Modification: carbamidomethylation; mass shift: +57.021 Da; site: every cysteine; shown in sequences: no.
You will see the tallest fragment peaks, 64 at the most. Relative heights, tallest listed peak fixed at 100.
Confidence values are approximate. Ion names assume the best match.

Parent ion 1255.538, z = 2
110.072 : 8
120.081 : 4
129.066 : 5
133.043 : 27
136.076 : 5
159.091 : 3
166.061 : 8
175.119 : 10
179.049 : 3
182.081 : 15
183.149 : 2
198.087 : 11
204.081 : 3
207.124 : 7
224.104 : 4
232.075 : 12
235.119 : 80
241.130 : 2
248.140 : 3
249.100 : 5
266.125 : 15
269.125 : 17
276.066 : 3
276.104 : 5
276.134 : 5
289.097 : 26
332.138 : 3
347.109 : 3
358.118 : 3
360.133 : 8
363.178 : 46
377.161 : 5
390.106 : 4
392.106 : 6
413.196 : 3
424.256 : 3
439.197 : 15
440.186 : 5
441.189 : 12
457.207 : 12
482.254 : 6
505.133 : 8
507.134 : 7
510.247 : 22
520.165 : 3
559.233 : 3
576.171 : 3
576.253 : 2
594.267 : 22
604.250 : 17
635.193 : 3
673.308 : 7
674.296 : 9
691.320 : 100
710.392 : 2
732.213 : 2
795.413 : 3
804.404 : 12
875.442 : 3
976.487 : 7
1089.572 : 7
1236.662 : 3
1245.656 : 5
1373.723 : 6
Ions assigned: immonium H at 110.072, immonium F at 120.081, b_2 at 129.066, immonium C(cam) at 133.043, immonium Y at 136.076, y_1 at 182.081, b_3 at 289.097, a_4 at 332.138, b_4 at 360.133, internal-PHQ at 363.178, internal-CDN at 390.106, internal-CAC at 392.106, internal-HQF at 413.196, y_3-H2O at 439.197, y_3-NH3 at 440.186, y_3 at 457.207, internal-CDND at 505.133, internal-CACD at 507.134, internal-PHQF at 510.247, b_5 at 520.165, y_4-H2O at 576.253, y_4 at 594.267, b_6 at 635.193, y_5-NH3 at 674.296, y_5 at 691.320, b_7-NH3 at 732.213, y_6 at 804.404, y_7 at 875.442, y_8 at 976.487, y_9 at 1089.572, y_11 at 1245.656, y_13 at 1373.723
Ranking:
1. GACACDNDTGDGAGVLTAIPHQFY (99%)
Calculated mass: 2509.0638 Da
Explained intensity: 61%
Cleavages seen: 15 of 23
Neutral mass: 2509.061 Da
Specificity: one end was not made by the enzyme

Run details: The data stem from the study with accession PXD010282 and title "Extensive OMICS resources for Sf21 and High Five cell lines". Species listed for the study: Spodoptera frugiperda and Trichoplusia ni. Experimental condition: strain: Sf21; material: cells; extract: tryptic peptides, high pH reversed-phase prefractionated; method: MaxQuant Andromeda peak list, HCD FTMS. Enzyme used for proteolysis: trypsin. Note that fragments of known charge are reported as if singly charged.